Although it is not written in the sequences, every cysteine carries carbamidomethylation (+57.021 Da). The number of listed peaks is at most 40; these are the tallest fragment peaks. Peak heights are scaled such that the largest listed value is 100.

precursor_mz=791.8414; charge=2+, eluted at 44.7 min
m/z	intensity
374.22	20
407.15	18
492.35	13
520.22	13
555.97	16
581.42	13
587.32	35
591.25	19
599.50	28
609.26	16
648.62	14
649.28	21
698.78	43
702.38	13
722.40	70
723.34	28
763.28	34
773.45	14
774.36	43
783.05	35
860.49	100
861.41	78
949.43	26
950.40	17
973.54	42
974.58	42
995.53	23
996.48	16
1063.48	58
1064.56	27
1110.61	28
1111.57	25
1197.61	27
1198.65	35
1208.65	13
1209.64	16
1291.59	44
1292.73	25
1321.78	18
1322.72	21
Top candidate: YQDINWDNDNGTK
Confidence in the match: 0.99
Modified residues: none
Molecular formula: C67H95N19O26
Error: -0.8 ppm
Explained intensity: 26%
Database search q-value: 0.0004
Protein: Maltoporin (lamB, Q8X5W7)
Measured neutral mass: 1581.668 Da
Peptide ends: one end was not made by the enzyme
Stretches of unproven order: Y1-Q2, D7-K13
Marked peaks: 407.15: b3; 492.35: a4; 520.22: b4; 763.28: y7; 783.05: prec-H2O++; 949.43: y8; 950.40: y8 isotope; 1063.48: y9; 1064.56: y9 isotope; 1291.59: y11; 1292.73: y11 isotope

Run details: The sample was taken from Escherichia coli. Experimental condition: method: C18 nanoLC, Orbitrap Fusion Lumos, positive mode, DDA CID. The proteins had been digested by trypsin. MS2 fragmentation method: CID. Expect fragment mass errors of up to 0.5 m/z.